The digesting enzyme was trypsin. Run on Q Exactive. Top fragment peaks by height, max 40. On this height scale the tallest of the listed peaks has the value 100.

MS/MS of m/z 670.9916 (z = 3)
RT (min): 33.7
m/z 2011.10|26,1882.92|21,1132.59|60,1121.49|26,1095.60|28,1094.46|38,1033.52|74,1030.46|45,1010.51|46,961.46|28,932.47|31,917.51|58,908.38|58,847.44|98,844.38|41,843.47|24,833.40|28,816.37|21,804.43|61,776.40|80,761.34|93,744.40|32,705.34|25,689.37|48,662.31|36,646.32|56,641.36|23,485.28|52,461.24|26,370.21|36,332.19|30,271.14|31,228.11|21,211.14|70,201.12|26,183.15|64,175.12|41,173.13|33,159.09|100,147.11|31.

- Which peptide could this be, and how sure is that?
  1. LAQKAEYIWM[+15.9949]DGQEGQK (0.99)

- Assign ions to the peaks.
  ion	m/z
y1	147.11
imm W	159.09
y3	332.19
y4	461.24
b6	641.36
y6	646.32
y7	761.34
b7	804.43
y8-CH4SO	844.38
y8	908.38
b8	917.51
y9-CH4SO	1030.46
y9	1094.46

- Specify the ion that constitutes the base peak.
  The peak at m/z 159.09 is assigned to imm W, which represents the immonium ion of tryptophan.

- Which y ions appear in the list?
  y1, y3, y4, y6, y7, y8 and y9.